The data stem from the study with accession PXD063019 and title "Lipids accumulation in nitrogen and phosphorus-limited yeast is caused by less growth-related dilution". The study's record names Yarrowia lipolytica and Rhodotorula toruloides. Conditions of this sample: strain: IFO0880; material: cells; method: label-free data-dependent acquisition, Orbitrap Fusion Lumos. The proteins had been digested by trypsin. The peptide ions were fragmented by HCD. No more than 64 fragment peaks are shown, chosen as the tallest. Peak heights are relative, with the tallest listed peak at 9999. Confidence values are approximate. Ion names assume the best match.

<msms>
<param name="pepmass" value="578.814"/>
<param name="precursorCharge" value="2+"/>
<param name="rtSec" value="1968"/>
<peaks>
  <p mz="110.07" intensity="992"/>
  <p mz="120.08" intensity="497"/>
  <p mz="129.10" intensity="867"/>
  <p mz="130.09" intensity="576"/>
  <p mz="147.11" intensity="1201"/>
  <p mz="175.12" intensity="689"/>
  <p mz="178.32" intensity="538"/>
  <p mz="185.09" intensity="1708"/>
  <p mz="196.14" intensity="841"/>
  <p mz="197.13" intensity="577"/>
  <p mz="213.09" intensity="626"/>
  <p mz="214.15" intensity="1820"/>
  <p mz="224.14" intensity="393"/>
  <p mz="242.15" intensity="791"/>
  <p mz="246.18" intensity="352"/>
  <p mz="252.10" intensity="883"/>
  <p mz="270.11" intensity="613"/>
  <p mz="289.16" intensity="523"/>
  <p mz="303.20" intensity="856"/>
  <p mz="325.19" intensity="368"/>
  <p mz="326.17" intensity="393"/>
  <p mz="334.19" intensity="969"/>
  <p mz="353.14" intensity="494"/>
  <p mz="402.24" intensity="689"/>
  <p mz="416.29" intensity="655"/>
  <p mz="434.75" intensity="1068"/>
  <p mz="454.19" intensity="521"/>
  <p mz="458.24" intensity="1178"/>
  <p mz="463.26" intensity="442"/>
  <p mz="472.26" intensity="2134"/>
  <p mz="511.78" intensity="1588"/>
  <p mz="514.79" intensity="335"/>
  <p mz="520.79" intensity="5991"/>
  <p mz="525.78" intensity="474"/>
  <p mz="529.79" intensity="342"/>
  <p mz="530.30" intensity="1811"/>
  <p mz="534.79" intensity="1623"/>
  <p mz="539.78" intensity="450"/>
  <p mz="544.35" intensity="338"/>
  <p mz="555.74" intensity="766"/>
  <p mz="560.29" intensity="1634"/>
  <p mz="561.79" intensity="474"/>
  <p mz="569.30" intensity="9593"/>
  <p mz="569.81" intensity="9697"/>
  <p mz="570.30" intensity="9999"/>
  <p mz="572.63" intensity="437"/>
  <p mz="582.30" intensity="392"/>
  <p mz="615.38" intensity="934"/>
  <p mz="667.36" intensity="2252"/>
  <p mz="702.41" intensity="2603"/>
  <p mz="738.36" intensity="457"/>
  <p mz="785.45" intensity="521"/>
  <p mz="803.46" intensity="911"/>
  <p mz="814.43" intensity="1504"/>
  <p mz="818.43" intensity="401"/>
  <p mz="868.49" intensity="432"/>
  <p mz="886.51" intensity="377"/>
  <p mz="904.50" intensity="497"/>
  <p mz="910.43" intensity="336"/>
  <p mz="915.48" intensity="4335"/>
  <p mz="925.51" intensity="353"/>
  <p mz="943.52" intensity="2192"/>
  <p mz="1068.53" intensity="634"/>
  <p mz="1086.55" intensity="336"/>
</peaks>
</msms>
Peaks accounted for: 175.12 = y1 +R; 289.16 = y2 +N; 402.24 = y3 +I; 530.30 = y4 +Q; 667.36 = y5 +H; 334.19 = y5^2+; 814.43 = y6 +F; 915.48 = y7 +T; 458.24 = y7^2+; 514.79 = y8^2+ +I; 242.15 = b2 +QI; 224.14 = b2-18; 325.19 = b3-18; 326.17 = b3-17; 472.26 = b4-18; 738.36 = b6-17; 214.15 = a2; 569.81 = prec-18^2+; 570.30 = prec-17^2+; 110.07 = imm H; 120.08 = imm F
Potential peptides:
1. QITFHQINR (99%)
Formula: C51H81N17O14 | Calculated mass: 1155.6149 Da | Share of listed intensity explained: 47% | Cleavages seen: 8 of 8 | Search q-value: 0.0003 | Measured neutral mass: 1155.613 Da | Residues whose order the peaks leave open: none